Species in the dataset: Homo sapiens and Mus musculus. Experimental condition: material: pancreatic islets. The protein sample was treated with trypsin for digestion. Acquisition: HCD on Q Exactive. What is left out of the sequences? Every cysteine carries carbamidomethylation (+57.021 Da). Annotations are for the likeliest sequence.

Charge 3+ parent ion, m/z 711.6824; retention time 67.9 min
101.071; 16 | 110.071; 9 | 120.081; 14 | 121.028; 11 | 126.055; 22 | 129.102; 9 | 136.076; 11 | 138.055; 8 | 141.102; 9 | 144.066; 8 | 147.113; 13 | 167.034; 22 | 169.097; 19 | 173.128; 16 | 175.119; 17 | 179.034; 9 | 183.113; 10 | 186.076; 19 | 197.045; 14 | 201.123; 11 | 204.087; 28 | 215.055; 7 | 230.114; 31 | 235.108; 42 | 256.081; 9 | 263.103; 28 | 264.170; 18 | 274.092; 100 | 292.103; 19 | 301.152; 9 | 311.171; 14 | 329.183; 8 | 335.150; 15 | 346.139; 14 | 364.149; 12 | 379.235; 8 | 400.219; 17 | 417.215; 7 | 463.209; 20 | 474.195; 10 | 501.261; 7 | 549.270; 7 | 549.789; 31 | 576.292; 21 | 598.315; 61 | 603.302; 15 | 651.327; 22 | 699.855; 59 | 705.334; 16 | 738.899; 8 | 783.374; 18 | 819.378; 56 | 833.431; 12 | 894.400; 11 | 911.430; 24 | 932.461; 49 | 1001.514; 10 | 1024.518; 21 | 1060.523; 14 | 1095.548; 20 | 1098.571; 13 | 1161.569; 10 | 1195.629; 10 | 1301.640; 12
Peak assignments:
y1+ +R	175.119
y7+	833.431
y7++	417.215
y9+ +PA	1001.514
y9++	501.261
y10+ +P	1098.571
y10++	549.789
y11+ +P	1195.629
y11++	598.315
b2+ +AP	169.097
b4+ +LP	379.235
b3-H2O+	264.170
a2+	141.102
oxonium HexNAc fragment	138.055
oxonium HexNAc fragment	144.066
oxonium HexNAc-H2O	186.076
oxonium HexNAc	204.087
oxonium NeuAc-H2O	274.092
oxonium NeuAc	292.103
Y0++	738.899
imm. Q	101.071
imm. F	120.081
Peptide matches:
  APLPPPAPS(O-HexNAc1Hex1NeuAc1)QFQAR, fairly high
PTMs: O-linked sugar of composition HexNAc1Hex1NeuAc1 on S9 | Formula: C93H145N21O36 | Calculated monoisotopic mass: 2132.0161 Da | Share of listed intensity explained: 37% | Cleavages seen: 6 of 13 | From protein: Neurosecretory protein VGF (VGF, O15240) | Taxon: Homo sapiens | Measured neutral mass: 2132.025 Da